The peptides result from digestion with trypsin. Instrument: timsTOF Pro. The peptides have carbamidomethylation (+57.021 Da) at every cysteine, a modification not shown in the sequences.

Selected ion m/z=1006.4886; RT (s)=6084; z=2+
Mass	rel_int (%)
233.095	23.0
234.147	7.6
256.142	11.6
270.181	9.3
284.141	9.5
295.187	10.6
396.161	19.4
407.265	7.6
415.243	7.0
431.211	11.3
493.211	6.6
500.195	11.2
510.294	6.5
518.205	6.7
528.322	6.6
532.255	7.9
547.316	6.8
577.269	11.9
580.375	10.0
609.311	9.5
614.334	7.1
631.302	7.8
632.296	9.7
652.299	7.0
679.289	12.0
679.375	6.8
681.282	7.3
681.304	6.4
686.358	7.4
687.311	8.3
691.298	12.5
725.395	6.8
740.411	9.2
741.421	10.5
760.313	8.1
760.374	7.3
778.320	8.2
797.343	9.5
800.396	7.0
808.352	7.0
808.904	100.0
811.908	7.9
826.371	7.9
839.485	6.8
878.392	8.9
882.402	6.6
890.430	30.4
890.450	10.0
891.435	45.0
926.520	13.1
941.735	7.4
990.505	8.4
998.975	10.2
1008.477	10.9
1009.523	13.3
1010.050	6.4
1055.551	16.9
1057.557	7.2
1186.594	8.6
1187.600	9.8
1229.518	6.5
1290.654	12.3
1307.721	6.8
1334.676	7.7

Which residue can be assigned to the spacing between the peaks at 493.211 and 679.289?
Difference 186.078, in line with tryptophan (W) (residue mass 186.079).

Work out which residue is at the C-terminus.
Lysine [K].

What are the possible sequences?
TMYPWFMESVWFIFK
Confidence: 0.90
Could also be: none in contention

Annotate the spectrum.
m/z 233.095: b2
m/z 396.161: b3
m/z 407.265: y3
m/z 493.211: b4
m/z 679.289: b5
m/z 740.411: y5
m/z 760.374: y11^2
m/z 778.320: PWFMES internal
m/z 800.396: y12-NH3^2
m/z 808.352: b6-H2O
m/z 808.904: y12^2
m/z 839.485: y6
m/z 890.430: y13^2
m/z 926.520: y7
m/z 1055.551: y8
m/z 1186.594: y9
m/z 1187.600: y9 M+1

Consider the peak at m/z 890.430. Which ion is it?
What appears at m/z 890.430 is y13^2, namely the last 13 residues (YPWFMESVWFIFK), charge 2+.